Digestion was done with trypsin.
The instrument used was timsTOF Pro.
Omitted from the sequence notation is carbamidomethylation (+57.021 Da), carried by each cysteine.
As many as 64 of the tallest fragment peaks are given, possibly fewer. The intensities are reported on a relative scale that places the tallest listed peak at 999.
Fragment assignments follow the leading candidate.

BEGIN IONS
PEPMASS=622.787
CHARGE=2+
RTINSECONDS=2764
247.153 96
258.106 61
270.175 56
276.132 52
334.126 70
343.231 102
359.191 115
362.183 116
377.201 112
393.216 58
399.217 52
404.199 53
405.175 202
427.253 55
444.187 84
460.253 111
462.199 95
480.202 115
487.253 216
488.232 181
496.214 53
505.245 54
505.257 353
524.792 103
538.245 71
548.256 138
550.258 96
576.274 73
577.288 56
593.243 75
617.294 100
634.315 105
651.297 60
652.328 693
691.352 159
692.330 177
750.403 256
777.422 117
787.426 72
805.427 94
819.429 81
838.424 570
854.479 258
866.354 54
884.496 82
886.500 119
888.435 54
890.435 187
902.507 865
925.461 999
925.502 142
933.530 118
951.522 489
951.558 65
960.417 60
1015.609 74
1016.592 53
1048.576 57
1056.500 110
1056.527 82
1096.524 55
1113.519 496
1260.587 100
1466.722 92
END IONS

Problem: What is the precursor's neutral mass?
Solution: A neutral mass of 1243.559 Da follows from (m/z − 1.00728) × 2.

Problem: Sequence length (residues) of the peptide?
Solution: 11 residues in total.

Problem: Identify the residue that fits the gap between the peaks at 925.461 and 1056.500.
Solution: The separation is 131.039, consistent with methionine (M) at residue mass 131.040.

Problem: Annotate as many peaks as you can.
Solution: internal-QE 258.106, internal-FQ 276.132, y_3-H2O+ 359.191, y_3+ 377.201, internal-FQE 405.175, y_4-H2O+ 487.253, y_4-NH3+ 488.232, y_4+ 505.257, y_10-H2O++ 548.256, b_6+ 593.243, y_5-H2O+ 634.315, y_5+ 652.328, y_7+ 838.424, y_8+ 925.461, y_9+ 1056.500, y_10+ 1113.519

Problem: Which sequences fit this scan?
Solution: MGMSSVFQETK (99%)

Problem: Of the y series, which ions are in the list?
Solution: y3, y4, y5, y7, y8, y9 and y10.